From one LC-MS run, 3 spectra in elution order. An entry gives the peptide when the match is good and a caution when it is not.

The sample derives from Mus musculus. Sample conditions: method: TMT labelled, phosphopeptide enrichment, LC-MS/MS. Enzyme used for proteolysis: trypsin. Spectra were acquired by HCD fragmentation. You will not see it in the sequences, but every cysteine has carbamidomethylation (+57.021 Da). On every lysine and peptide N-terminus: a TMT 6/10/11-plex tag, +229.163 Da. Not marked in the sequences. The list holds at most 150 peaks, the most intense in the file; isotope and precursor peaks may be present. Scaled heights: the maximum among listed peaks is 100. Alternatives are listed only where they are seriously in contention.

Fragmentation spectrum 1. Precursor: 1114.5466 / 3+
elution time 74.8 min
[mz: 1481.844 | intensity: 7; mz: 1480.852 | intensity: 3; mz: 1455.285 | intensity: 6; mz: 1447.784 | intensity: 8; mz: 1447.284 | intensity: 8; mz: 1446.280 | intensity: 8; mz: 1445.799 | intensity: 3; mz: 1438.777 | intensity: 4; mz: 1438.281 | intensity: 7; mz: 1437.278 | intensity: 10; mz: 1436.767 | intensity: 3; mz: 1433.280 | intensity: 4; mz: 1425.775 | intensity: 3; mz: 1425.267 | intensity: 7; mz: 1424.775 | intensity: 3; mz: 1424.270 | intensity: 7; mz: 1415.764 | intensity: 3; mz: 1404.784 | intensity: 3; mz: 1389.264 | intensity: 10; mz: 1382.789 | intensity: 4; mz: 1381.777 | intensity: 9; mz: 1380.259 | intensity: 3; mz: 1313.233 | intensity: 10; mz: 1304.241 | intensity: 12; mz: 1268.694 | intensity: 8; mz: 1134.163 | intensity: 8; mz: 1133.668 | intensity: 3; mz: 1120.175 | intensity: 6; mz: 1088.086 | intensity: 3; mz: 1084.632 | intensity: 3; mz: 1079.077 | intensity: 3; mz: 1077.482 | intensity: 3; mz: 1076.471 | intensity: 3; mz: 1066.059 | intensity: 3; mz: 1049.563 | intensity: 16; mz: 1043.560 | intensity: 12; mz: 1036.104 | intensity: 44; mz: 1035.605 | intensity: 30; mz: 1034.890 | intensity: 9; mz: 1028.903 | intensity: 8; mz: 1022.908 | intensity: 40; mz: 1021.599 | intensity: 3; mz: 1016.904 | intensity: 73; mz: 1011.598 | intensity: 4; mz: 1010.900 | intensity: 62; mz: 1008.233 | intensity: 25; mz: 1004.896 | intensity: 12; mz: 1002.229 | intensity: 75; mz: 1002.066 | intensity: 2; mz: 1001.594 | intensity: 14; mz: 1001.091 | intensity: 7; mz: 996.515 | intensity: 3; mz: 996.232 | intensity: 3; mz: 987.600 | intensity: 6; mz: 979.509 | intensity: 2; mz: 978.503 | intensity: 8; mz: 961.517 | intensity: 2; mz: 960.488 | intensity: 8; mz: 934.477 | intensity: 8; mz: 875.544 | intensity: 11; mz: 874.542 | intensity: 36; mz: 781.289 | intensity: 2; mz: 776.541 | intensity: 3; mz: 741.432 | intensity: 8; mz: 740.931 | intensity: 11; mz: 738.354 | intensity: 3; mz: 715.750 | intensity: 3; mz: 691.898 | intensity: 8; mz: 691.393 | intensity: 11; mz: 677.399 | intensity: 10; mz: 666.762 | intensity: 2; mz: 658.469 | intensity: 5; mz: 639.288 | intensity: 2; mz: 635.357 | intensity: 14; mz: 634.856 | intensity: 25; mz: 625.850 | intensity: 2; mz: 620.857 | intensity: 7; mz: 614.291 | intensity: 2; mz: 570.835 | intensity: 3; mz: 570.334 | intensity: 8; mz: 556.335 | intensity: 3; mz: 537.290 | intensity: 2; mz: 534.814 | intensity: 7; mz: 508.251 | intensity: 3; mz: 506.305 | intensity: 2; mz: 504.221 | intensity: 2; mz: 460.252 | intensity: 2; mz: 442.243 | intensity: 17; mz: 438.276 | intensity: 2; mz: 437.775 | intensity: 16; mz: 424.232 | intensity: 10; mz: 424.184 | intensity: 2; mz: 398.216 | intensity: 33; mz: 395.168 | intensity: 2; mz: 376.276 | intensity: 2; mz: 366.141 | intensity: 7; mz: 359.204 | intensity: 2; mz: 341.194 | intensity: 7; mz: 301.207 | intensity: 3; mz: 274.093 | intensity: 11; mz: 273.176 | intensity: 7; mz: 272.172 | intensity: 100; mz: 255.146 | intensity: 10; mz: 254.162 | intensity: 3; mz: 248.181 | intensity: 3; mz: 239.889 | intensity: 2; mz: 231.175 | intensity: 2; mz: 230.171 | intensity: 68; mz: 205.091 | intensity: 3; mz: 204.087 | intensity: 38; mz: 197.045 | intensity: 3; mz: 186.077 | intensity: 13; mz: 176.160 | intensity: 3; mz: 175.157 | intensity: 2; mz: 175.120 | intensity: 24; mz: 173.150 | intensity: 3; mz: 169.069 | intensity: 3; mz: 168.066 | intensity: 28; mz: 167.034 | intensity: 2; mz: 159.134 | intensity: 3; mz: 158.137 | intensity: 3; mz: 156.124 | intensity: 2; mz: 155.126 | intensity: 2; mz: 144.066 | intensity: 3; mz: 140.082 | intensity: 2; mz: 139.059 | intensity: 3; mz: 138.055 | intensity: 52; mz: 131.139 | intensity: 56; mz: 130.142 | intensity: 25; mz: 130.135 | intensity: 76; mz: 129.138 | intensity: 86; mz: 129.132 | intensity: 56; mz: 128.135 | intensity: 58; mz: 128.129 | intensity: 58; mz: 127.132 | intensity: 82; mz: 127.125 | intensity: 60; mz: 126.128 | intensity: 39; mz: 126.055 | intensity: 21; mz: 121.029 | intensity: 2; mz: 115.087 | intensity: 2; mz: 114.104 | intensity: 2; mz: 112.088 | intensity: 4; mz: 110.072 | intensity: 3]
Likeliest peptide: AKTDHGAEIVYKS[Phospho]PVVS[Phospho]GDTS[Phospho]PR, secure, 98%
Chemical formula: C128[13C]12H231N33[15N]3O51P3 | Cleavages seen: 12 of 22 | Observed mass: 3340.618 Da
Marked peaks:
immonium H 110.072
immonium R-NH3 112.088
tag reporter 126.128
tag reporter 127.125
tag reporter 127.132
tag reporter 128.129
tag reporter 128.135
tag reporter 129.132
tag reporter 129.138
tag reporter 130.135
tag reporter 130.142
tag reporter 131.139
y1 175.120
intact tag 230.171
intact tag isotope 231.175
y2-H2O 254.162
y2-NH3 255.146
y2 272.172
y2 isotope 273.176
b1 301.207
y3-H3PO4 341.194
internal VVS[Phospho] 366.141
internal HGAE 395.168
b4++ 437.775
b4++ isotope 438.276
y4-H3PO4 442.243
b5++ 506.305
b6++ 534.814
b7++ 570.334
b7++ isotope 570.835
y6-H3PO4 614.291
b8-H2O++ 625.850
b8++ 634.856
b8++ isotope 635.357
b2 658.469
b9++ 691.393
b9++ isotope 691.898
b10++ 740.931
b10++ isotope 741.432
y7-H3PO4 781.289
b4 874.542
b4 isotope 875.544
b12++ 1001.091
b12++ isotope 1001.594
b5 1011.598
b13-H3PO4++ 1035.605
b13-H3PO4++ isotope 1036.104
y10-H3PO4 1076.471
y10-H3PO4 isotope 1077.482
b15-H3PO4++ 1133.668
b15-H3PO4++ isotope 1134.163
b8 1268.694
b9 1381.777
b9 isotope 1382.789
b10 1480.852

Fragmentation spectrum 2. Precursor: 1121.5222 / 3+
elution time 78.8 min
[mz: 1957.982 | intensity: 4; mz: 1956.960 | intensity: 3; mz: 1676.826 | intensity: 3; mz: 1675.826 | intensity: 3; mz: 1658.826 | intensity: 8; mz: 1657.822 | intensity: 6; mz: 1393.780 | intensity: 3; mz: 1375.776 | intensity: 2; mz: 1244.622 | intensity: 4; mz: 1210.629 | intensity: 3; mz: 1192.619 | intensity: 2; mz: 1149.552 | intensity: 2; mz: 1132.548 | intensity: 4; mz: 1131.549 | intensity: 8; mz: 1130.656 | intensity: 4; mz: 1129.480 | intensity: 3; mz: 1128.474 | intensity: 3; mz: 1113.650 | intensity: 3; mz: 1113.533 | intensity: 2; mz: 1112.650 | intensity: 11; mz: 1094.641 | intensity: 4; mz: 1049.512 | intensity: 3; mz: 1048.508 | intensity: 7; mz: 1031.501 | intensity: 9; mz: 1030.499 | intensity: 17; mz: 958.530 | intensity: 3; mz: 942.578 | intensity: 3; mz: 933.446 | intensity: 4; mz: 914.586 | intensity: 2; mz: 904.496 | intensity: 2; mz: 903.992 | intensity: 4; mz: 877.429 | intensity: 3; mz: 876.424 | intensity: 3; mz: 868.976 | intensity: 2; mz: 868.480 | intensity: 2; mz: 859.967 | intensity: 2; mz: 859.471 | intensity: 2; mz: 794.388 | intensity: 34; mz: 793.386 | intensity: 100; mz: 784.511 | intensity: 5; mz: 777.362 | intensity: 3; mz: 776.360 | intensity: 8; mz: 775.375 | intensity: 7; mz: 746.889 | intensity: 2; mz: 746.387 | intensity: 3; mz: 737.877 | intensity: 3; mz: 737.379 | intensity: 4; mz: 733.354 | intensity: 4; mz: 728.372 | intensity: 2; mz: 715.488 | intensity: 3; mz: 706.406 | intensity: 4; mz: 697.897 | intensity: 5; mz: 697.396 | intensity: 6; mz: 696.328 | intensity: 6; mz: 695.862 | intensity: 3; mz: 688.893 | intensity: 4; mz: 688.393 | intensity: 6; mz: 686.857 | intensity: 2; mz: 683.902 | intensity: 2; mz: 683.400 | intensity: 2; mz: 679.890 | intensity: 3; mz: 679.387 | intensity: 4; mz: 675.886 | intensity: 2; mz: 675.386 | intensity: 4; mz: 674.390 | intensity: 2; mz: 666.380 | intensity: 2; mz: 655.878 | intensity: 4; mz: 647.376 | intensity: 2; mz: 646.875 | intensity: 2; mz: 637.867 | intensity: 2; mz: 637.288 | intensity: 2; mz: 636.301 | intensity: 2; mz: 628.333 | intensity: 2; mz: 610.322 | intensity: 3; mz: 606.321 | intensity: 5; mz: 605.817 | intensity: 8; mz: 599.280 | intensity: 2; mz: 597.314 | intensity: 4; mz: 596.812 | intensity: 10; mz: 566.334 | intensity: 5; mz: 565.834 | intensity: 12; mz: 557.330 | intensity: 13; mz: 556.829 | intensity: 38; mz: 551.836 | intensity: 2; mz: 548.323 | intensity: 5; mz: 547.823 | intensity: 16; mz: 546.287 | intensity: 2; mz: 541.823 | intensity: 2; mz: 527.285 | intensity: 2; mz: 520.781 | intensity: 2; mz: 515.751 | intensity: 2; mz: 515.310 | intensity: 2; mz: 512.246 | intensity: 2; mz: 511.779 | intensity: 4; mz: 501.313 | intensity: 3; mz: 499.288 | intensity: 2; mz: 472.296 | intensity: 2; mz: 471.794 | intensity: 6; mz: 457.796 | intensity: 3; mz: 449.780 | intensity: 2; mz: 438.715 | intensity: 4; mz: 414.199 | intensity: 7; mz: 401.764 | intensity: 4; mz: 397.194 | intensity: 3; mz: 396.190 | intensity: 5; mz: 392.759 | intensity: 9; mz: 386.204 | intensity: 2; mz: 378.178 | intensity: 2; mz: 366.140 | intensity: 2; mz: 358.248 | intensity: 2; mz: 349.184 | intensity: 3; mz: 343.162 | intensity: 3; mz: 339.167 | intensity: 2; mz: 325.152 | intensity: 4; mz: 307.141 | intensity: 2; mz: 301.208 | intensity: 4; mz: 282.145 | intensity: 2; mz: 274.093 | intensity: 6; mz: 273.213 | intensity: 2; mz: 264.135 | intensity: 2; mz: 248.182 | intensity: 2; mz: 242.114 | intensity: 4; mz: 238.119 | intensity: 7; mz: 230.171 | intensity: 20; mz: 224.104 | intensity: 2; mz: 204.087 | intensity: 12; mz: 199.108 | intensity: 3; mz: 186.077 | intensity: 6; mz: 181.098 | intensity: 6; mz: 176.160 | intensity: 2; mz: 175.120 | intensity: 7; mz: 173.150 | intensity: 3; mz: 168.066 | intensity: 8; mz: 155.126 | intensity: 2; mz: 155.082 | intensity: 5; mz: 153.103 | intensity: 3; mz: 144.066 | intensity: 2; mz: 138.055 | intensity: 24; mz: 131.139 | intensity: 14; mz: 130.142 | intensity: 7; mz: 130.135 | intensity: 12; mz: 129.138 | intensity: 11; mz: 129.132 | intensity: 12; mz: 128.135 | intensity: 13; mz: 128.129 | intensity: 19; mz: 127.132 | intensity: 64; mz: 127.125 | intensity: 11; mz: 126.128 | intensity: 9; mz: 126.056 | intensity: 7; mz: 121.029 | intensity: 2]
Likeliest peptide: AGKSGT[Phospho]ST[Phospho]PTTPGSTAITPGT[Phospho]PPSYSSR, probable, 90%; AGKSGT[Phospho]S[Phospho]TPTTPGSTAITPGT[Phospho]PPSYSSR, outside chance, 5%
The doubt is over which residue is modified.
Chemical formula: C128[13C]8H225N34[15N]2O56P3 | Cleavages seen: 11 of 27 | Observed mass: 3361.545 Da
Marked peaks for the first candidate:
tag reporter 126.128
tag reporter 127.125
tag reporter 127.132
tag reporter 128.129
tag reporter 128.135
tag reporter 129.132
tag reporter 129.138
tag reporter 130.135
tag reporter 130.142
tag reporter 131.139
y1 175.120
internal PGS-H2O 224.104
intact tag 230.171
internal PGS 242.114
internal PPS-H2O 264.135
a1 273.213
internal PPS 282.145
b1 301.208
internal TPGS 343.162
y3 349.184
b3++ 358.248
b4-H2O++ 392.759
b4++ 401.764
internal PGSTA 414.199
y8-H3PO4++ 438.715
b6-H3PO4++ 471.794
b6-H3PO4++ isotope 472.296
b6-H2O++ 511.779
y4 512.246
b7-H3PO4++ 515.310
y10-H3PO4++ 515.751
b6++ 520.781
internal PGSTAI 527.285
y5 599.280
b8-H3PO4++ 605.817
b8-H3PO4++ isotope 606.321
y6 696.328
b3 715.488
y7-H2O 775.375
y7-NH3 776.360
y7-NH3 isotope 777.362
b4-H2O 784.511
y7 793.386
y7 isotope 794.388
y8-H3PO4 876.424
y8-H3PO4 isotope 877.429
y9-H3PO4 933.446
b6-H3PO4 942.578
y10-H3PO4 1030.499
y10-H3PO4 isotope 1031.501
y10 1128.474
y10 isotope 1129.480
y11-H3PO4 1131.549
y11-H3PO4 isotope 1132.548
b8-H3PO4 1210.629
y12-H3PO4 1244.622
y17-H3PO4 1657.822
y17-H3PO4 isotope 1658.826
y20-H3PO4 1956.960

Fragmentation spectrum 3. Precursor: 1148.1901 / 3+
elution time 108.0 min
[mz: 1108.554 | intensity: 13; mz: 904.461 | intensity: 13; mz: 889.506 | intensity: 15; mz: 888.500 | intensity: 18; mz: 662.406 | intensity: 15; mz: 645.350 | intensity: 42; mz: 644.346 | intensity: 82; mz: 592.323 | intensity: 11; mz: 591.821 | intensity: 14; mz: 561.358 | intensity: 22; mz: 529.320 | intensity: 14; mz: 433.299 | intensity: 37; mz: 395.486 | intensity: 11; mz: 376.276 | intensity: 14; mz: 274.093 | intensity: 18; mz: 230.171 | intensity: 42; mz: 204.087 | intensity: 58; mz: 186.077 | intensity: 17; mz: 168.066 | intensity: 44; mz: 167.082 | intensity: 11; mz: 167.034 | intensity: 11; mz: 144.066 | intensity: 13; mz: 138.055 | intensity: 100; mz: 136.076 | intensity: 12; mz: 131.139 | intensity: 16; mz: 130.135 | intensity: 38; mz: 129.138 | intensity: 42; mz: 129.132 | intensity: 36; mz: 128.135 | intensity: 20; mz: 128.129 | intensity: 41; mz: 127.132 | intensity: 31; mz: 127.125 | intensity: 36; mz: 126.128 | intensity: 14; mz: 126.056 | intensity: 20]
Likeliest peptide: LGEDPYYTENGGGQGYSSGPGAS[Phospho]PETQGK as its M+1 isotope, favoured, 75%
Observed mass: 3441.548 Da (M+1 peak)
Marked peaks:
tag reporter 126.128
tag reporter 127.125
tag reporter 127.132
tag reporter 128.129
tag reporter 128.135
tag reporter 129.132
tag reporter 129.138
tag reporter 130.135
tag reporter 131.139
immonium Y 136.076
intact tag 230.171
y1 376.276
y2 433.299
b3 529.320
y3 561.358
y10-H3PO4++ 591.821
y10-H3PO4++ isotope 592.323
b4 644.346
b4 isotope 645.350
y4 662.406
y6 888.500
y6 isotope 889.506
b6 904.461